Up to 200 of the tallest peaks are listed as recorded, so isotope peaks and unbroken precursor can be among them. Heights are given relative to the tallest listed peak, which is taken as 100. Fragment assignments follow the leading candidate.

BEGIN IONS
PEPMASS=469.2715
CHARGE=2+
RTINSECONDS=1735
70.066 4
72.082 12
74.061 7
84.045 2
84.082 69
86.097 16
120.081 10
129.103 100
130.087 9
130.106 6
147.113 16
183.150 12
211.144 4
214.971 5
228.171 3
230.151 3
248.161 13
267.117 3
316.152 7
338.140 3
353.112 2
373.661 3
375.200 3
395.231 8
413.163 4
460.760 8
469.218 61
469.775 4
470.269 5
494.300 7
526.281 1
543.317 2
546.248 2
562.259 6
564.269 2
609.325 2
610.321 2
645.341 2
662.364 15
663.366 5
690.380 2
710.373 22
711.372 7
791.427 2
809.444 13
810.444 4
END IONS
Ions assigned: 147.11 y1 +K, 248.16 y2 +T, 395.23 y3 +F, 494.30 y4 +V, 609.33 y5 +D, 710.37 y6 +T, 809.44 y7 +V, 228.17 b2 +KV, 543.32 b5 +TDV, 690.38 b6 +F, 791.43 b7 +T, 129.10 y1-H2O, 130.09 y1-NH3, 230.15 y2-H2O, 211.14 b2-NH3, 526.28 b5-NH3, 460.76 precursor-NH3^2, 316.15 internal-VTD, 72.08 immonium V, 74.06 immonium T, 84.08 immonium K-NH3, 120.08 immonium F, 130.11 y1-H2O iso1, 711.37 y6 iso1, 810.44 y7 iso1
Rank 1: KVTDVFTK, secure, 99%
Explained intensity: 68%
Backbone bonds with an ion: 7 of 7
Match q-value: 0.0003
Organism: Plasmodium falciparum
Precursor neutral mass: 936.528 Da

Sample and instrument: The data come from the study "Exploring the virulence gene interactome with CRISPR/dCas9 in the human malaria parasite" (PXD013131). The sample was taken from Plasmodium falciparum 3D7. Proteolytic enzyme: trypsin. The measurements used Q Exactive HF-X as the mass spectrometer and HCD for fragmentation.